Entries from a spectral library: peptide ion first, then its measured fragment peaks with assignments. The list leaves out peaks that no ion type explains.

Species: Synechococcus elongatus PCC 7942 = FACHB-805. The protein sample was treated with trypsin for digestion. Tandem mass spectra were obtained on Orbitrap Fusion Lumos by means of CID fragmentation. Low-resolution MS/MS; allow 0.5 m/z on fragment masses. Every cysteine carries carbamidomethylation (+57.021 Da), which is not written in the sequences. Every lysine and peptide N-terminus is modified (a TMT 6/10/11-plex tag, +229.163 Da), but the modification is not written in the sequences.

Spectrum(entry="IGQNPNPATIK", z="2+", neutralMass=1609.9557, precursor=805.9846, mz=[315.22, 343.23, 376.26, 377.30, 400.26, 489.35, 490.41, 500.37, 528.33, 529.31, 590.41, 591.43, 614.30, 625.45, 642.39, 643.37, 661.51, 739.43, 740.47, 758.52, 759.50, 796.87, 836.49, 853.46, 854.45, 872.61, 873.63, 951.60, 969.57, 970.57, 1021.48, 1022.60, 1083.63, 1084.66, 1105.59, 1122.59, 1123.60, 1217.66, 1218.63, 1219.70, 1235.64, 1236.69, 1268.73, 1269.66], ab=[98, 204, 555, 87, 125, 284, 45, 116, 303, 67, 298, 68, 149, 33, 1000, 360, 46, 72, 89, 748, 338, 342, 65, 597, 202, 96, 33, 71, 995, 468, 187, 56, 251, 132, 42, 147, 87, 101, 104, 33, 230, 153, 274, 179], ion=["a(1)", "b(1)", "y(1)", "y(1) isotope", "b(2)", "y(2)", "y(2) isotope", "a(3)", "b(3)", "b(3) isotope", "y(3)", "y(3) isotope", "a(4)", "b(4)-NH3", "b(4)", "b(4) isotope", "y(4)", "b(5)", "y(5)-H2O", "y(5)", "y(5) isotope", "prec-H2O++", "b(6)-NH3", "b(6)", "b(6) isotope", "y(6)", "y(6) isotope", "y(7)-H2O", "y(7)", "y(7) isotope", "b(8)", "b(8) isotope", "y(8)", "y(8) isotope", "b(9)-NH3", "b(9)", "b(9) isotope", "b(10)-H2O", "b(10)-NH3", "b(10)-NH3 isotope", "b(10)", "b(10) isotope", "y(10)", "y(10) isotope"])
Confidence: very strong, 99%